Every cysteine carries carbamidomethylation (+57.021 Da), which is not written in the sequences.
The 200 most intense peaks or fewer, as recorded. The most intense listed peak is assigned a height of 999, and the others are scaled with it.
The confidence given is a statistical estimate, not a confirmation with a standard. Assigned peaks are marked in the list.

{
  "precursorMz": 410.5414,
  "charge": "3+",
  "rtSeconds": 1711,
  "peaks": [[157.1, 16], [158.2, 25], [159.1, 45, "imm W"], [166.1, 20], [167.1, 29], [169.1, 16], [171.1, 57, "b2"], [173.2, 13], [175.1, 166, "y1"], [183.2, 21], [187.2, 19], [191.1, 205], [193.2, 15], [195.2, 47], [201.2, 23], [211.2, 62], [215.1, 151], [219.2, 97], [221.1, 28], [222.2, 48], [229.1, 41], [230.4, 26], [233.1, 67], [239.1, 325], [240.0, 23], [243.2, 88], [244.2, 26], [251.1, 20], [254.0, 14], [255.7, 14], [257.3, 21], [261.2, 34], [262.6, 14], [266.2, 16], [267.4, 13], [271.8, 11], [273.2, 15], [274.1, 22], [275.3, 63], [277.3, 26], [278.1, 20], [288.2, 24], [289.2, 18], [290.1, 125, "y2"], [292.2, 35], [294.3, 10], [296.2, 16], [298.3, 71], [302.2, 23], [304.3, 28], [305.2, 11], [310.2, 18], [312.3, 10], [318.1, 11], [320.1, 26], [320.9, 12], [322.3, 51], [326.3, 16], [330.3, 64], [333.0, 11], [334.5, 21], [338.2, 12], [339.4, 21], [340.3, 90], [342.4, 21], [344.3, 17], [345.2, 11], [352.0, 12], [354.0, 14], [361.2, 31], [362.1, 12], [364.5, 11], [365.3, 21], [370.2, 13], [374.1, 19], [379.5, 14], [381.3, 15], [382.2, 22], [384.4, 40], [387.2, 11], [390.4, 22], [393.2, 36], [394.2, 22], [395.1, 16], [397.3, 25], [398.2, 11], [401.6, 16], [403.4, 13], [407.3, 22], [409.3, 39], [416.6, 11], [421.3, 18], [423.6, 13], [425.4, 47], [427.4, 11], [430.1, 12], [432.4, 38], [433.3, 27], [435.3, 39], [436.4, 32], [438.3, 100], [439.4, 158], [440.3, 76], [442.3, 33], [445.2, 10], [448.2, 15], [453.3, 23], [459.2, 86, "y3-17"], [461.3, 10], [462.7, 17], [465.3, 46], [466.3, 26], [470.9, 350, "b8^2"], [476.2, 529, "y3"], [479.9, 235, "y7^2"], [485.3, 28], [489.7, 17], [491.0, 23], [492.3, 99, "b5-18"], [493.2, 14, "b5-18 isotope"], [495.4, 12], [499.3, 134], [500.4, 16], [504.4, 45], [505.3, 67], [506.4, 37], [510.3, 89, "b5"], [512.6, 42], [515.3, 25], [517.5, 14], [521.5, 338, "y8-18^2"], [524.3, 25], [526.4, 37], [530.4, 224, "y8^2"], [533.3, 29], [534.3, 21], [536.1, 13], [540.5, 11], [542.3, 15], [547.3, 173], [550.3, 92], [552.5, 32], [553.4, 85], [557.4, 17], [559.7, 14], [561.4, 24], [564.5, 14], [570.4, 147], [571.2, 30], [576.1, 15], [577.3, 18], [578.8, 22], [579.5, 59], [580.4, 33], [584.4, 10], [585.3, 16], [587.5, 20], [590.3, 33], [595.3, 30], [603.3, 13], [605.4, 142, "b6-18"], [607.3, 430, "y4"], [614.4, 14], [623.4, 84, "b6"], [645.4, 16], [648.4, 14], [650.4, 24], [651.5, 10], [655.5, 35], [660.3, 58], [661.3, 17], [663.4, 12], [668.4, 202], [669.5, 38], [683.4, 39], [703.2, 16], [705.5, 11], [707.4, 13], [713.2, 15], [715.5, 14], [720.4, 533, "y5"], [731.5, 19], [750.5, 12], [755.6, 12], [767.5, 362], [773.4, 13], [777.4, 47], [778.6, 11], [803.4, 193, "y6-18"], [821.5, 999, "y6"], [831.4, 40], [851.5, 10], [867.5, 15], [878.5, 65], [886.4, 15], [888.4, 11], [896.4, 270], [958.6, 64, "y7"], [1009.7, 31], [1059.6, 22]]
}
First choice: AVTHTLMWDR
Confidence: confident
Mods: none; Calculated mass: 1228.6023 Da; Error: +0.1 ppm; Matched intensity: 42%; Measured neutral mass: 1228.602 Da

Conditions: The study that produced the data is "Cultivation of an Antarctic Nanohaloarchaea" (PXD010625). Cell pellet bead-beaten in RIPA buffer; proteins separated on 3-8% Tris-acetate gel, silver-stained, sliced by size range, reduced, alkylated, trypsin-digested in gel; nanoLC-MS/MS on Orbitrap Fusion Lumos. Experimental condition: run type: fraction series; organism: Candidatus Nanohaloarchaeum antarcticus with Halorubrum lacusprofundi (enrichment co-culture); material: cells (whole cell protein extract); extract: SDS-PAGE gel slice, in-gel trypsin digest; fraction: gel slice 52-95 kDa. The protease used was trypsin. Spectra from Orbitrap Fusion Lumos. Expect fragment mass errors of up to 0.5 m/z.